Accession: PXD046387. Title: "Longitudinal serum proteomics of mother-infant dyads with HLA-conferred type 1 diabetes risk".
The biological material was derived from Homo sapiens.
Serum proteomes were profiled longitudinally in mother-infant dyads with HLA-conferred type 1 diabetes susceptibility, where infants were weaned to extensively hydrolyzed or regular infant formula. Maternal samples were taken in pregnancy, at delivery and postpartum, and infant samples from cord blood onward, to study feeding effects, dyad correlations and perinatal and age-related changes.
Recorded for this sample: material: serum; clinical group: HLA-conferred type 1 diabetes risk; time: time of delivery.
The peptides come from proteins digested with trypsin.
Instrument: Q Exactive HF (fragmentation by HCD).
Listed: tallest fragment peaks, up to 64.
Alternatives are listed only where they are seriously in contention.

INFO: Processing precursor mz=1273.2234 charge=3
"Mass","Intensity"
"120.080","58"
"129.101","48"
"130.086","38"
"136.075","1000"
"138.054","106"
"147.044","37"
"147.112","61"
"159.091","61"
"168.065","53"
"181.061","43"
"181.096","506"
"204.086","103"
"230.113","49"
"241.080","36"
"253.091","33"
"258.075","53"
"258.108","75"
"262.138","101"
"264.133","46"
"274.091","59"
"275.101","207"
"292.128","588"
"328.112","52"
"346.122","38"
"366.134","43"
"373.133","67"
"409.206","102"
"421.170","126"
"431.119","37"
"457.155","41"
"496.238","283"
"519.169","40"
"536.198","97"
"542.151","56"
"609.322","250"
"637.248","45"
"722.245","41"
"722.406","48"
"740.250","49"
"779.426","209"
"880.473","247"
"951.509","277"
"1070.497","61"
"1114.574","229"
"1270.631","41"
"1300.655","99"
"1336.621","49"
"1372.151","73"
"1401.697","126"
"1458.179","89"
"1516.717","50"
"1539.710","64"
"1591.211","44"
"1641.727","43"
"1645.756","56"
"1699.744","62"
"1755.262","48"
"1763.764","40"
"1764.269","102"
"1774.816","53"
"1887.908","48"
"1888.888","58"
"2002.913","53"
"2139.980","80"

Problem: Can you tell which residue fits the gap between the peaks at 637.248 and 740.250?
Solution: A gap of 103.002 fits cysteine (C), residue mass 103.009.

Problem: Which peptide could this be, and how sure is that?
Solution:
  YQEDTCYGDAGSAFAVHDLEEDTWYATGILSFDK (prob. 0.99)

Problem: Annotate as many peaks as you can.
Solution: immonium F = 120.080 | y1-H2O = 129.101 | y1-NH3 = 130.086 | immonium Y = 136.075 | y1 = 147.112 | immonium W = 159.091 | internal-ATG = 230.113 | internal-HD = 253.091 | internal-QE = 258.108 | y2 = 262.138 | a2 = 264.133 | b2-NH3 = 275.101 | b2 = 292.128 | internal-EDT-H2O = 328.112 | internal-EDT = 346.122 | internal-QED = 373.133 | y3 = 409.206 | b3 = 421.170 | y4 = 496.238 | b4-NH3 = 519.169 | b4 = 536.198 | y5 = 609.322 | b5 = 637.248 | b6-H2O = 722.245 | y6 = 722.406 | b6 = 740.250 | y7 = 779.426 | y8 = 880.473 | y9 = 951.509 | y18^2+ = 1070.497 | y10 = 1114.574 | y11 = 1300.655 | y24^2+ = 1336.621 | y25^2+ = 1372.151 | y12 = 1401.697 | y27^2+ = 1458.179 | y13 = 1516.717 | y28^2+ = 1539.710 | y29^2+ = 1591.211 | y30^2+ = 1641.727 | y14 = 1645.756 | y32-NH3^2+ = 1755.262 | y32^2+ = 1763.764 | y32^2+ isotope = 1764.269 | y15 = 1774.816 | y16 = 1887.908 | y17 = 2002.913 | y18 = 2139.980

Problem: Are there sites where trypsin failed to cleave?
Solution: Missed cleavages: none.

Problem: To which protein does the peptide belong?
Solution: Haptoglobin (HP, P00738), residues 346 to 379.

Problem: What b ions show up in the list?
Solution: b2, b3, b4, b5 and b6.

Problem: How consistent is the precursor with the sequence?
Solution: Compared with the calculated m/z (1273.2211), the error amounts to +1.8 ppm.